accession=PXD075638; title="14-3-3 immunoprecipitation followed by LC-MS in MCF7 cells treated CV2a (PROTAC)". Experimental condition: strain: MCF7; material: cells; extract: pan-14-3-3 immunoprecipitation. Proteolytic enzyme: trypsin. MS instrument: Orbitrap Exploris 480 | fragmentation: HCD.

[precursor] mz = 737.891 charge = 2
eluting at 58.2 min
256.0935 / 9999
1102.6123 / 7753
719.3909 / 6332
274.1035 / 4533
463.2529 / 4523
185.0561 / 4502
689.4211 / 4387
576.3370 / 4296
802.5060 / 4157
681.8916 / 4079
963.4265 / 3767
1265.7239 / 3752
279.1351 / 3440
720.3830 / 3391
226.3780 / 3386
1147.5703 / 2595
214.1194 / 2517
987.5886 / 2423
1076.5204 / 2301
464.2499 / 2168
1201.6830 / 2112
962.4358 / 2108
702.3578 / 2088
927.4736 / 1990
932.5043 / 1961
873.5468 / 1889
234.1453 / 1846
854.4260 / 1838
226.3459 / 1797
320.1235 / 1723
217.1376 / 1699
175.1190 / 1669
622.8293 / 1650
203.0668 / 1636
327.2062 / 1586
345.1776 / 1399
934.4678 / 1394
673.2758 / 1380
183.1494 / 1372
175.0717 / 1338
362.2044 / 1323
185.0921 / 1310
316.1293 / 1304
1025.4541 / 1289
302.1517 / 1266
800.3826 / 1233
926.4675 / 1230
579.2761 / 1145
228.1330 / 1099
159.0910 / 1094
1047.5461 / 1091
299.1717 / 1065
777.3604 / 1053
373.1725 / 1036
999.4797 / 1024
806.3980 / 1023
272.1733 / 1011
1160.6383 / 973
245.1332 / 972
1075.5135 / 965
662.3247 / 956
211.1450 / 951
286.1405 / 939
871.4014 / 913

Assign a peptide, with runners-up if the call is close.
1. DSAVDNALLLTQSK: 0.99

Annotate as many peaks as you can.
m/z 256.0935: b3-H2O
m/z 1102.6123: y10
m/z 274.1035: b3
m/z 463.2529: y4
m/z 185.0561: b2-H2O
m/z 689.4211: y6
m/z 576.3370: y5
m/z 802.5060: y7
m/z 987.5886: y9
m/z 1201.6830: y11
m/z 873.5468: y8
m/z 234.1453: y2
m/z 203.0668: b2
m/z 345.1776: y3-NH3
m/z 673.2758: b7
m/z 175.0717: a2
m/z 362.2044: y3
m/z 299.1717: internal NAL
m/z 373.1725: b4
m/z 286.1405: internal AVD

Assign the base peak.
The signal at m/z 256.0935 is annotated b3-H2O: the first 3 residues (DSA), charge 1+ after loss of water.